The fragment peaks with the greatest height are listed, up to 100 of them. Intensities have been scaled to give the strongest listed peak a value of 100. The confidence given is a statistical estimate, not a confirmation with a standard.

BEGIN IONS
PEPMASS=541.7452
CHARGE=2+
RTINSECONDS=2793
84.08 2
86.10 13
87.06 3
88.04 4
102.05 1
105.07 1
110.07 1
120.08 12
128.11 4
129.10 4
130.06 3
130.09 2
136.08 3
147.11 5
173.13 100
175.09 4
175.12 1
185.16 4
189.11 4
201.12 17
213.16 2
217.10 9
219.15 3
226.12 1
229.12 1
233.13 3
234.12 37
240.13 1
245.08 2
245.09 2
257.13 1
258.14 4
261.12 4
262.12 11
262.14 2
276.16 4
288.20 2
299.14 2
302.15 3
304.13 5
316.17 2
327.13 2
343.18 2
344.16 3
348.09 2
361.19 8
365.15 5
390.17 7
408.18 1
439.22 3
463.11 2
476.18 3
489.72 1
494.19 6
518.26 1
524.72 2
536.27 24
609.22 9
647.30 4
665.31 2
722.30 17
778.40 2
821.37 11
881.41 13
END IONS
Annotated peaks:
  84.08 imm(K-NH3)
  86.10 imm(L/I)
  87.06 a1
  88.04 imm(D)
  102.05 imm(E)
  120.08 imm(F)
  129.10 y1-H2O
  130.09 y1-NH3
  147.11 y1
  234.12 a2
  245.09 b2-NH3
  262.12 b2
  262.14 y2
  343.18 b3-H2O
  344.16 b3-NH3
  348.09 internal-DEC
  361.19 b3
  365.15 y3
  463.11 internal-DECD
  476.18 y4-H2O
  494.19 y4
  609.22 y5
  722.30 y6
  821.37 y7
Leading candidate: NFVIDECDK
Reliability: 0.99
PTMs: none
Elemental formula: C46H71N11O17S
Precursor error: +0.8 ppm
Explained intensity: 39%
Order taken from the database: N1-F2

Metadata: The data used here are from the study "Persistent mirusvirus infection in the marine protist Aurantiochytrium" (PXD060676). Sample details: organism: Aurantiochytrium limacinum; strain: ATCC MYA-1381. Proteolysis: trypsin. MS2 spectra: HCD, acquired on Orbitrap Fusion Lumos.